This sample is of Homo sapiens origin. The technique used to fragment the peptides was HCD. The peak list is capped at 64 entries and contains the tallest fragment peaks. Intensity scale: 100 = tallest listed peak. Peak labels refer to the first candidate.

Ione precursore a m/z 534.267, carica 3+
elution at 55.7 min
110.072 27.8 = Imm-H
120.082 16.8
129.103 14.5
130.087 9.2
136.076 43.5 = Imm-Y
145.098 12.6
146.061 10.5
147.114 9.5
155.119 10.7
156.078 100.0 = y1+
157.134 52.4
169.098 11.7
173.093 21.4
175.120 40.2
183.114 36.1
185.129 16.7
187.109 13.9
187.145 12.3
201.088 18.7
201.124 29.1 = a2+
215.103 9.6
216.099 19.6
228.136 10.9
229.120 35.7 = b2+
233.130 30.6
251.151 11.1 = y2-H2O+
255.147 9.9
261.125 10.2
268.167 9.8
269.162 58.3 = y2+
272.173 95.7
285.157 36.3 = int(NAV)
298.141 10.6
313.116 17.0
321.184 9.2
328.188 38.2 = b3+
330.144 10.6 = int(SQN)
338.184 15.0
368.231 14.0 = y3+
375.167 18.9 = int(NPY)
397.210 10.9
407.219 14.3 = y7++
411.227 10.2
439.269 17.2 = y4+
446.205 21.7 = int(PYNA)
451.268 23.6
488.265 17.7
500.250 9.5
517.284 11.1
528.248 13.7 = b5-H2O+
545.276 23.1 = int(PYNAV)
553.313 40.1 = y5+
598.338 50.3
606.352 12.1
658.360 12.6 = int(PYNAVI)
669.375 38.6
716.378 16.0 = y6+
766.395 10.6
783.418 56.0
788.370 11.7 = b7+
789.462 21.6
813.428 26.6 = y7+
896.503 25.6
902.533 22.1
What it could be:
- LDVMSQNPYNAVIH: confident
PTMs: none
Share of listed intensity explained: 41%
Backbone bonds with an ion: 9 of 13
Protein's organism: Homo sapiens